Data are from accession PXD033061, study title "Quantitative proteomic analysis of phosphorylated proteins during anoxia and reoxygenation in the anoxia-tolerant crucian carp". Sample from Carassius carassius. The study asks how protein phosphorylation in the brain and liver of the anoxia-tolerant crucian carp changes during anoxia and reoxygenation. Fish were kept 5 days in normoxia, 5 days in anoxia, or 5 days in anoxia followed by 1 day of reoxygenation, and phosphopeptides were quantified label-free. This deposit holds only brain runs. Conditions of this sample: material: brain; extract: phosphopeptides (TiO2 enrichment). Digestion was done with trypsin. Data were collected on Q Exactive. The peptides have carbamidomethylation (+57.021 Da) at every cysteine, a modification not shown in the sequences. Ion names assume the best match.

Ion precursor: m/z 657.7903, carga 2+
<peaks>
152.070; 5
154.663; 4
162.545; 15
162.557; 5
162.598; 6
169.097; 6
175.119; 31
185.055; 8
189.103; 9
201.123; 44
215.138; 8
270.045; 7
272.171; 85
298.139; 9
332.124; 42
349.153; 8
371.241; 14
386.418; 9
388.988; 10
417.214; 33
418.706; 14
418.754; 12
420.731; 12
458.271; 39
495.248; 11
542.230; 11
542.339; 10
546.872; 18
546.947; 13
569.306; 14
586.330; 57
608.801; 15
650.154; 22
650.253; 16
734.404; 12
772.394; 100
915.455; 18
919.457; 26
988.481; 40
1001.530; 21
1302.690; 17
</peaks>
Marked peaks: y1 175.119, a2 201.123, y2 272.171, b3-H3PO4 298.139, y3 371.241, y4 458.271, y5-NH3 569.306, y5 586.330, prec-H3PO4++ 608.801, y7 772.394, y8 919.457, y9-H3PO4 988.481
Interpretation: DLS[Phospho]FDAQSVPR
Confidence: near certain, 99%
Modifications: phosphorylation on S3
Chemical formula: C53H84N15O22P
Precursor error: +0.6 ppm
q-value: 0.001
Measured neutral mass: 1313.566 Da
Specificity: one end was not made by the enzyme
Residues whose order the peaks leave open: D1-S3, D5-A6